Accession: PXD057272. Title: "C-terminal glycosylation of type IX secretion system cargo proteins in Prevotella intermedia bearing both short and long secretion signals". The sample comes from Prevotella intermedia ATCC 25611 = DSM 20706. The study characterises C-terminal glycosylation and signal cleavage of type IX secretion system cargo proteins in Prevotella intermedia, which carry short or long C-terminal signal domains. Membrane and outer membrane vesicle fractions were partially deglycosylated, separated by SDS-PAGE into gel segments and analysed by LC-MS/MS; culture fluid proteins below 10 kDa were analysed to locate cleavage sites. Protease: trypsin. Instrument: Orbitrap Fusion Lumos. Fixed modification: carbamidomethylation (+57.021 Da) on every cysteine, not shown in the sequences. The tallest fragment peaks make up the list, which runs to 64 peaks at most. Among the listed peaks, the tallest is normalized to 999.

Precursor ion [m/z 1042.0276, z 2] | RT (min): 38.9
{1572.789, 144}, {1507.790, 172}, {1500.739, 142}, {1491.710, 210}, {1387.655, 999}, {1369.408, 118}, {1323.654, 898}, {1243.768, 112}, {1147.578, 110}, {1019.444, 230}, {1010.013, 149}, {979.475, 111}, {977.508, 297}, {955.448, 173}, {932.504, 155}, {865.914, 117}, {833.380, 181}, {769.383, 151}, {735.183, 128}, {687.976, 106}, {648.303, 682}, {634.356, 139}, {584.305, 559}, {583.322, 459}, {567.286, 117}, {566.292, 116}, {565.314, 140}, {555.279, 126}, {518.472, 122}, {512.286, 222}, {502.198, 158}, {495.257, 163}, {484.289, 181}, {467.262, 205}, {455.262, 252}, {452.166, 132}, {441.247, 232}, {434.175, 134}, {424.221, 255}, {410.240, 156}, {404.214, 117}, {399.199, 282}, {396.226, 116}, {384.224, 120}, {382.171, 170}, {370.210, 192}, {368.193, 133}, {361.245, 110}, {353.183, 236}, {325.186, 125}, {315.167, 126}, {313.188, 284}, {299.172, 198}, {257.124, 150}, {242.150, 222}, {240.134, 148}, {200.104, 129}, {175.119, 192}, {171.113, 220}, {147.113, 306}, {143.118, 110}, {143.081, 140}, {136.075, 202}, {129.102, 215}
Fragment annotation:
  147.113 y1
  404.214 y3
  648.303 y5
  833.380 y7
  1019.444 y9
  1387.655 y13
  1500.739 y14
  143.081 b2
  399.199 b5
  512.286 b6
  583.322 b7
  129.102 y1-18
  584.305 y5-64
  769.383 y7-64
  955.448 y9-64
  1323.654 y13-64
  382.171 b5-17
  495.257 b6-17
  565.314 b7-18
  566.292 b7-17
  484.289 a6
  242.150 int GIA
  257.124 int AQG
  299.172 int QGI
  370.210 int AQGI
  502.198 int PM(+15.99)NE(+14.02)
  555.279 int PTAVAD
Best candidate: AAAQGIAIPTAVADNAPM(+15.99)NE(+14.02)K
Conf.: highly likely
Modifications: oxidation on M18 and methylation on E20; Chemical formula: C88H147N25O31S; Calculated monoisotopic mass: 2082.0416 Da; Explained intensity: 56%; Bonds covered: 10 of 20; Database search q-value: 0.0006; Source protein: Arginine--tRNA ligase (argS, A0A2M8TPC3); Location: 501-521; Species: Prevotella intermedia; Observed mass: 2082.041 Da; Order not fixed by the main ion series: A3-G5, P9-V12, A13-D14, N15-A16, P17-M18, N19-E20